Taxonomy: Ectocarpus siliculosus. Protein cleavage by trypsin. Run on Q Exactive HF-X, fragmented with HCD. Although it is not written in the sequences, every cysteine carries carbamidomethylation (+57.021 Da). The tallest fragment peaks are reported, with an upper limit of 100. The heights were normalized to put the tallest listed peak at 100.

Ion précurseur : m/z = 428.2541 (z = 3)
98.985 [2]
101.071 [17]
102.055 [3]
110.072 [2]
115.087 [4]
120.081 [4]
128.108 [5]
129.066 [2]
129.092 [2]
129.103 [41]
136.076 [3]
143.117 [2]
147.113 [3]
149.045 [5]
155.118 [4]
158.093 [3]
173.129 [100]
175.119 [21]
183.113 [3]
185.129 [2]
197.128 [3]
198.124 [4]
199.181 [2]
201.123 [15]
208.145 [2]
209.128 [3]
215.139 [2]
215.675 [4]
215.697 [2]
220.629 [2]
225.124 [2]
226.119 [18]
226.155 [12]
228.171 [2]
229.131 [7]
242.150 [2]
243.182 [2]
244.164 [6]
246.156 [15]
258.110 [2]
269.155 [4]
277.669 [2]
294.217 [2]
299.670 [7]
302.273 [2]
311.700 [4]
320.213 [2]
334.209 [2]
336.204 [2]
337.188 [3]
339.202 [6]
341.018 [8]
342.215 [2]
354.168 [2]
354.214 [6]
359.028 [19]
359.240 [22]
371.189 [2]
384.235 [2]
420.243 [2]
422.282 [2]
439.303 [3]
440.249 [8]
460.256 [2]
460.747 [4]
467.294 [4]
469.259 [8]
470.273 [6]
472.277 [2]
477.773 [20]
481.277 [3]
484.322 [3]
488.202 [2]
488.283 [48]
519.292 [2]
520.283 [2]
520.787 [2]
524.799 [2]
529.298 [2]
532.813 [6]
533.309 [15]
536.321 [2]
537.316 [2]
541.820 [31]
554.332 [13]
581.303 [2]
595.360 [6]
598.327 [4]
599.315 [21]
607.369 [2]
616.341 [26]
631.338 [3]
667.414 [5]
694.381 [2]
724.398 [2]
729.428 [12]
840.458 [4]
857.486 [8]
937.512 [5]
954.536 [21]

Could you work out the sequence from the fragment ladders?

With m/z 428.2541 and charge 3+, the precursor has a neutral mass of 1281.740 Da.

y series, read from the C-terminus, beginning at water plus a proton (19.018):
y1 175.119: +156.101 = R
y2 246.156: +71.037 = A
y3 359.240: +113.084 = L/I
y4 488.283: +129.043 = E
y5 616.341: +128.058 = Q
y6 729.428: +113.087 = L/I
y7 857.486: +128.058 = Q
y8 954.536: +97.050 = P
Between the last y ion and the whole peptide (MH+): 328.21 = residues not identified by this step

The b ladder begins at 1.007 (a proton) and is read from the N-terminus:
b2 201.123: +200.116 = a gap, perhaps L/I + S, or T + V
b 554.332: +353.209 = residues not identified by this step
b 667.414: +113.082 = L/I

Across the two ladders, b 201.123 to the complement of y 954.536: 128.10 = K

The steps fix [200.116]KPQLQELAR, where a mass stands for residues that they leave open. L = Leu or Ile.

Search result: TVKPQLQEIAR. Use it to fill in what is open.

TV weighs 200.116, for the gap of 200.116.
Its calculated mass is 1281.740 Da, and the precursor gives 1281.740.

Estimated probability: 99%
Fragment ions: y1 = 175.12, y2 = 246.16, y3 = 359.24, y4 = 488.28, y5 = 616.34, y6 = 729.43, y7 = 857.49, y8 = 954.54, y8(2+) = 477.77, y9(2+) = 541.82, b2 = 201.12, b5 = 554.33, b5(2+) = 277.67, b6 = 667.41, b6(2+) = 334.21, y1-17 = 158.09, y2-17 = 229.13, y3-17 = 342.22, y4-18 = 470.27, y5-18 = 598.33, y5-17 = 599.32, y5-18(2+) = 299.67, y7-17 = 840.46, y7-18(2+) = 420.24, y8-17 = 937.51, y8-17(2+) = 469.26, y9-18(2+) = 532.81, y9-17(2+) = 533.31, b2-18 = 183.11, b5-18 = 536.32, b5-17(2+) = 269.16, a2 = 173.13, int(IA) = 185.13, int(PQ-28) = 198.12, int(PQ) = 226.12, int(KP) = 226.16, int(VK) = 228.17, int(QL) = 242.15, int(QE) = 258.11, int(PQL) = 339.20, int(KPQ) = 354.21, int(KPQL) = 467.29, imm Q = 101.07, imm E = 102.06